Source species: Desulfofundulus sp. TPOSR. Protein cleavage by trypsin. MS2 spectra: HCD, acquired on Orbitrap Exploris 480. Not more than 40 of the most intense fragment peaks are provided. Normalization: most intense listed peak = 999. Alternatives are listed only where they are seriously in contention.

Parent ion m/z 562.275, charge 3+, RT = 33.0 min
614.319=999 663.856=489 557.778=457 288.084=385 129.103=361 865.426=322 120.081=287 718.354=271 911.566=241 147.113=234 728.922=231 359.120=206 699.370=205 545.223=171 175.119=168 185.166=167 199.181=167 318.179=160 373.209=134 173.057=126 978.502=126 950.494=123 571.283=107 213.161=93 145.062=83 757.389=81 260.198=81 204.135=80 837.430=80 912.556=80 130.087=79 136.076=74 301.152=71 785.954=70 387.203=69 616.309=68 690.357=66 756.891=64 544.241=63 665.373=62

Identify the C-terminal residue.
R = arginine.

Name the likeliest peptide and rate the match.
1. DGDAVIFYNFRPDR | 99%

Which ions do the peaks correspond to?
175.119 y1
387.203 y3
690.357 y5
557.778 y8 2+
614.319 y9 2+
663.856 y10 2+
699.370 y11 2+
756.891 y12 2+
173.057 b2
288.084 b3
359.120 b4
571.283 b6
718.354 b7
145.062 a2
185.166 internal VI-CO
213.161 internal VI
120.081 imm(F)
136.076 imm(Y)
757.389 y12 2+ M+1

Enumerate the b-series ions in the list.
b2, b3, b4, b6 and b7.

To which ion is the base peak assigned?
m/z 614.319 = y9 2+; the last 9 residues (IFYNFRPDR), charge 2+.

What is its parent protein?
2,3-bisphosphoglycerate-independent phosphoglycerate mutase (gpmI, A0A1M6C4R3, Desulfofundulus thermosubterraneus), residues 252 to 265.